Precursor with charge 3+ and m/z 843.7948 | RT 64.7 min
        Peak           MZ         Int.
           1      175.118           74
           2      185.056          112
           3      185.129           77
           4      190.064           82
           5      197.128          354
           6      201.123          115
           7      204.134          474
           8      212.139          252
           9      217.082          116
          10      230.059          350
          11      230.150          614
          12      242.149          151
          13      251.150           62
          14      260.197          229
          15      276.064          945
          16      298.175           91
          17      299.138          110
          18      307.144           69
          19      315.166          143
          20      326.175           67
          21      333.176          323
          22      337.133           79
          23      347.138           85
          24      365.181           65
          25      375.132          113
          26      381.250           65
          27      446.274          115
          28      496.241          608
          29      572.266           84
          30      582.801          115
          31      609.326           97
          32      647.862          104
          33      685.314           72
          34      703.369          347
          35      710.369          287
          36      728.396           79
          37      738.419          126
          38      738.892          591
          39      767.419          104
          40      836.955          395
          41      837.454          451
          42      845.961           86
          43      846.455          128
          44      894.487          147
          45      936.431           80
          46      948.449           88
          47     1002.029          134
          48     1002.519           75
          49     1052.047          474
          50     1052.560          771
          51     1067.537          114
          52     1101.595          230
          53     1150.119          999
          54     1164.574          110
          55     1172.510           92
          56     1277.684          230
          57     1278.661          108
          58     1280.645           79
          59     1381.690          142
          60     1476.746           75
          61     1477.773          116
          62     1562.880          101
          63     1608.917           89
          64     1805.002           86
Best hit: TKPVTGNLRPEEALQALTIYEGK as its M+1 isotope (90%)
Formula: C112H186N30O36
Theoretical neutral mass: 2527.3646 Da
Organism: Homo sapiens
Residues the ladder does not order: T1-K2, T5-Q15, A16-L17, G22-K23
Peak annotations: 204.134 y2 | 212.139 b2-H2O | 230.150 b2 | 298.175 int PVT | 315.166 y3-H2O | 333.176 y3 | 496.241 y4 | 609.326 y5 | 710.369 y6 | 837.454 parent-H2O^3 | 894.487 y8 | 1052.047 y19^2 | 1101.595 y20^2 | 1150.119 y21^2

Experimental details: Species of origin: Homo sapiens. Proteomic study of a single rheumatoid arthritis patient with inadequate response to DMARDs, sampled before and after 4 months of IL6 receptor inhibition with tocilizumab. Five leukocyte populations (CD14, CD4, CD8, CD19, CD56) were isolated by positive enrichment and profiled, with three replicate runs per population and time point. The digesting enzyme was trypsin. Which fragmentation method? HCD.